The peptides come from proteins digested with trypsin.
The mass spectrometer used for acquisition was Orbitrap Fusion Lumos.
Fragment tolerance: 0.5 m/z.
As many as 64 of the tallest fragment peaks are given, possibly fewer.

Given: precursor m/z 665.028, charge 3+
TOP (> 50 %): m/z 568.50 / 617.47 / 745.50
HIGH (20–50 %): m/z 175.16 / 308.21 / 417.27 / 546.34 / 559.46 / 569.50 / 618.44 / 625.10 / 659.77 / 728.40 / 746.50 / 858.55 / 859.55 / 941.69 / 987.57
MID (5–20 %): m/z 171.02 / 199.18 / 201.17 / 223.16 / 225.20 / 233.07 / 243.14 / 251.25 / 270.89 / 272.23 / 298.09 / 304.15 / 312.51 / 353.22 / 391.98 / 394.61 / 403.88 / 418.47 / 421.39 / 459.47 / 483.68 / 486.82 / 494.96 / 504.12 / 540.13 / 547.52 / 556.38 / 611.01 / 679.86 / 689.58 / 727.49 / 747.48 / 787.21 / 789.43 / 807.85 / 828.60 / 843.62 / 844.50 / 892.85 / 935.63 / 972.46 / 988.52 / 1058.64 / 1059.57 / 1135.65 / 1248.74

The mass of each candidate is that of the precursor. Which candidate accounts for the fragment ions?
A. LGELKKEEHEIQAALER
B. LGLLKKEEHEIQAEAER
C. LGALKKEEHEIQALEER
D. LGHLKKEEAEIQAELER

LGHLKKEEAEIQAELER (D). Per candidate, the matched b and y ions number 6 for A, 6 for B, 15 for C and 21 for D.

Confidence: near certain
Fragment matches:
175.16	y1
304.15	y2
417.27	y3
546.34	y4
617.47	y5
745.50	y6
858.55	y7
987.57	y8
1058.64	y9
787.21	y13²⁺
843.62	y14²⁺
171.02	b2
308.21	b3
421.39	b4
403.88	b7²⁺
935.63	b8
504.12	b9²⁺
1135.65	b10
568.50	b10²⁺
1248.74	b11
625.10	b11²⁺
727.49	y6-H2O
728.40	y6-NH3
459.47	b8-H2O²⁺
559.46	b10-H2O²⁺
418.47	y3 13C
547.52	y4 13C
618.44	y5 13C
746.50	y6 13C
988.52	y8 13C
1059.57	y9 13C